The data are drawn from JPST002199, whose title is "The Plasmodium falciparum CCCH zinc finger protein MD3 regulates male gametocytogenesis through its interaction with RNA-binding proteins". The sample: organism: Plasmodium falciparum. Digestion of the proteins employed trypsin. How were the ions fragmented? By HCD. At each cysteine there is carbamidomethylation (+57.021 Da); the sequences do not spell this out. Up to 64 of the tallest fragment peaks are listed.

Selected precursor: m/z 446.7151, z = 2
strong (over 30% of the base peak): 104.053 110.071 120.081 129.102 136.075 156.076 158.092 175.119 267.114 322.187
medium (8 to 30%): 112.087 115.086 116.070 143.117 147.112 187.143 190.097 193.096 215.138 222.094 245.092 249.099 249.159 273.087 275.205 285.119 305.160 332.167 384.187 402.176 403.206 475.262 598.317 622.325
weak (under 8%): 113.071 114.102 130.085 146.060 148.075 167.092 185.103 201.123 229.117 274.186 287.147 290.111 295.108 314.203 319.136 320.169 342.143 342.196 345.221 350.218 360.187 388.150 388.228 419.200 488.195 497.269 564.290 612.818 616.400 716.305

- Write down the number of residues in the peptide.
  A total of 7 residues.

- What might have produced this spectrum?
  MYTIVEH (high, 95%)

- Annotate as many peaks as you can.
    104.053 immonium M
  110.071 immonium H
  136.075 immonium Y
  156.076 y1
  267.114 a2
  285.119 y2
  295.108 b2
  384.187 y3
  497.269 y4
  598.317 y5

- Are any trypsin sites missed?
  Zero missed sites.

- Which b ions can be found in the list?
  b2.